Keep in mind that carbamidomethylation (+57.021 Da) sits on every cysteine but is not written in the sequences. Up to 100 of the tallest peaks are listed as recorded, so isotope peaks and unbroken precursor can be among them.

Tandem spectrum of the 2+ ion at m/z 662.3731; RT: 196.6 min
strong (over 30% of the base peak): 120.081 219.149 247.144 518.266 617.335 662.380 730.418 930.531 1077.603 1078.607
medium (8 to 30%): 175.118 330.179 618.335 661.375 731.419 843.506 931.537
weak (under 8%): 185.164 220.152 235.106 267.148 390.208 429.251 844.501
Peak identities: 175.118 [y1 +R], 390.208 [y3 +NT], 518.266 [y4 +Q], 617.335 [y5 +V], 730.418 [y6 +L], 843.506 [y7 +L], 930.531 [y8 +S], 1077.603 [y9 +F], 247.144 [b2 +VF], 219.149 [a2], 235.106 [int FS], 120.081 [immonium F], 220.152 [a2 isotope], 618.335 [y5 isotope], 731.419 [y6 isotope], 931.537 [y8 isotope], 1078.607 [y9 isotope]
Assignment: VFFSLLVQNTR (confident, 99%)
Mass error: -2.3 ppm; Organism: Pseudomonas putida

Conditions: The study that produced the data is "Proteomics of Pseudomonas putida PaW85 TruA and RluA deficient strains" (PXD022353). The sample analysed here came from Pseudomonas putida KT2440. Recorded for this sample: strain: PaW85 (KT2440 isogenic); material: whole cells; genotype: rluA deletion; medium: M9 glucose + casamino acids; time: mid-log phase. Enzymatic digestion was performed using trypsin. MS instrument: LTQ Orbitrap XL.